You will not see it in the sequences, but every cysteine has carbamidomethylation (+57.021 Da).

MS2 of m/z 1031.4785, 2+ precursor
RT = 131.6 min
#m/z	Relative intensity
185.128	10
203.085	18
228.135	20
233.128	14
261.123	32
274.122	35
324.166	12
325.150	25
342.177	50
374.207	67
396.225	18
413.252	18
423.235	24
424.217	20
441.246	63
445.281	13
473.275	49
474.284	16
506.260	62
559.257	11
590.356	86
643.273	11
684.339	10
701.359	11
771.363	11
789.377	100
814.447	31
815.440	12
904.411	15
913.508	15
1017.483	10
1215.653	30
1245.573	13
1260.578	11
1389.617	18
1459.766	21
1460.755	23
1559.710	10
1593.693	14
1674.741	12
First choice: IAEFENLTAEEMYNLM[+15.9949]K
Certainty: low, 55%
Alternatives: something unlisted - low, 45%
Ion assignments: y5 at 684.34 | y10 at 1245.57 | b2 at 185.13

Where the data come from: This sample is of Aquifex aeolicus origin. The sample: strain: VF5; material: cells; medium: SME mineral medium with thiosulfate under H2/CO2; time: late exponential phase; extract: total protein extract (5% SDS), S-Trap digestion. Digest: trypsin. These are HCD spectra acquired on Q Exactive.